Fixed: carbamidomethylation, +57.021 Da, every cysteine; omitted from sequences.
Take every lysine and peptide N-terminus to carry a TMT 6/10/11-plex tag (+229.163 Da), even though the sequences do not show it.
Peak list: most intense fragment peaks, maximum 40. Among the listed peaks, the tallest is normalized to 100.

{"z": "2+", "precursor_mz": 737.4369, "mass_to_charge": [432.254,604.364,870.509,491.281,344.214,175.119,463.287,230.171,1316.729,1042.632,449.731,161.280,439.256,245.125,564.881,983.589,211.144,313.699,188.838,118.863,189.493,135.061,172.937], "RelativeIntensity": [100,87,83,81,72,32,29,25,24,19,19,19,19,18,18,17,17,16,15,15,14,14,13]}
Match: NFLPLLDAVSR (99%)
Mass error: +2.6 ppm
Intensity explained: 76%
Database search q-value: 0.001
From protein: Cholesterol side-chain cleavage enzyme, mitochondrial (CYP11A1, P05108)
Residues: 166-176
Species: Homo sapiens
Precursor neutral mass: 1472.859 Da
Order not fixed by the main ion series: P4-D7, A8-S10
What each peak is:
y1 175.119
y4 432.254
y8 870.509
y9 983.589
b1 344.214
b2 491.281
b3 604.364
y2-NH3 245.125
a2 463.287
int LP 211.144
int PLLD 439.256
tag ion 230.171

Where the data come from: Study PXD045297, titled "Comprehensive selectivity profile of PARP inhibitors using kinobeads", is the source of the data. Source organism: Homo sapiens. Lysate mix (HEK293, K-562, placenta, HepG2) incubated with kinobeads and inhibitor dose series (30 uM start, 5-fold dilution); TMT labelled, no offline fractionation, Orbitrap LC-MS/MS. Recorded for this sample: material: lysate mix of HEK293, K-562, HepG2 cells and placenta; method: kinobeads pull-down, TMT labelled. Cleaved with trypsin.